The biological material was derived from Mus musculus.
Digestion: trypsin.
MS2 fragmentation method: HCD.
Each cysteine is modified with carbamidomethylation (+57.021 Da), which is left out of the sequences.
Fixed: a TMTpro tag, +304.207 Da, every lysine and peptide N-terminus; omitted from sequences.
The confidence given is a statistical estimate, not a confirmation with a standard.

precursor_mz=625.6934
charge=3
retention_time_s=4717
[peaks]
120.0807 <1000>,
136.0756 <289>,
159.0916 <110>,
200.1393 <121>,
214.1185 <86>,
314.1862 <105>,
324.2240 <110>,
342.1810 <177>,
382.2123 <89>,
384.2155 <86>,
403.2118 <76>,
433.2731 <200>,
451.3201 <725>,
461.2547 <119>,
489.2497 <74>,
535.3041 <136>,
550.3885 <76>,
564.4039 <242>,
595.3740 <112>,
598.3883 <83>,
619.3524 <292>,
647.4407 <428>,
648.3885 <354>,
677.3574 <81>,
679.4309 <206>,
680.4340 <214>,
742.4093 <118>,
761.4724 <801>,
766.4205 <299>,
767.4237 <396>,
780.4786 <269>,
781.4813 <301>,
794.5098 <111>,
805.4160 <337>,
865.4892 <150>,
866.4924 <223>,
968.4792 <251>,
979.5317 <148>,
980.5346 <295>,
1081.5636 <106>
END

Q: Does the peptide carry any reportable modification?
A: Negative.

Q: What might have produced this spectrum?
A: EGWQYLFPVK
P(correct): 99%

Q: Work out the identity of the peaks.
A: 120.0807 (imm. F) | 136.0756 (imm. Y) | 159.0916 (imm. W) | 324.2240 (y3(2+)) | 451.3201 (y1) | 550.3885 (y2) | 647.4407 (y3) | 677.3574 (b3) | 794.5098 (y4) | 805.4160 (b4) | 968.4792 (b5) | 1081.5636 (b6)